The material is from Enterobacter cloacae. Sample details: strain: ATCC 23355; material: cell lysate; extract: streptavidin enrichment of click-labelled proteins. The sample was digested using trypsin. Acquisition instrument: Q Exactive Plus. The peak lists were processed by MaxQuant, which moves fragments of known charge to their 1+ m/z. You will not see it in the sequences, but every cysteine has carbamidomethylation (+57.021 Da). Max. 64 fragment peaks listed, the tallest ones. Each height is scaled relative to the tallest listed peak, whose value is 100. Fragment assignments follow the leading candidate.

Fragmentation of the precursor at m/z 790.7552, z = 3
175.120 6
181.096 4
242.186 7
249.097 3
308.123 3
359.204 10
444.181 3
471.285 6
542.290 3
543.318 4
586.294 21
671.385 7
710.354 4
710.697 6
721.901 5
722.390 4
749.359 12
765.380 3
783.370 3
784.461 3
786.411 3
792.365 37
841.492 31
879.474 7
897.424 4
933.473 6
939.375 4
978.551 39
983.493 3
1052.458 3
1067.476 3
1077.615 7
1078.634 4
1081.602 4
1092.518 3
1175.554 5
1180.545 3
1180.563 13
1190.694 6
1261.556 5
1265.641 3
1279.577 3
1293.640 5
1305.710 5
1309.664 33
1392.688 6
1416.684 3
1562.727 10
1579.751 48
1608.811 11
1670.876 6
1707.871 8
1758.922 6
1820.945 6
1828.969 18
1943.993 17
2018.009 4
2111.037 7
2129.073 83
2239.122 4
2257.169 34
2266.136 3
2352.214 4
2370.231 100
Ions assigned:
ion	m/z
y1	175.120
b2	242.186
y3	359.204
b5	542.290
y5	543.318
y6	671.385
y13++	721.901
b14++	765.380
y7	784.461
y14++	786.411
y8	841.492
y16++	879.474
y9	978.551
y10	1077.615
b11	1180.563
y11	1190.694
a12	1265.641
b12	1293.640
y12	1305.710
b13	1392.688
y15	1670.876
y17	1828.969
y18	1943.993
y20-H2O	2111.037
y20	2129.073
y21-H2O	2239.122
y21	2257.169
Peptide: LKGQDASVEHDIVHGLQALPSR (confidence 99%)
Modifications: none
Elemental formula: C102H168N32O33
Precursor mass error: -0.6 ppm
Intensity explained: 46%
Bonds covered: 18 of 21
Source protein: Glutamine--fructose-6-phosphate aminotransferase [isomerizing] (glmS, A0A7H8UBY8)
Protein positions: 423-444
Observed mass: 2369.244 Da
Order not fixed by the main ion series: G3-Q4, A18-L19, P20-S21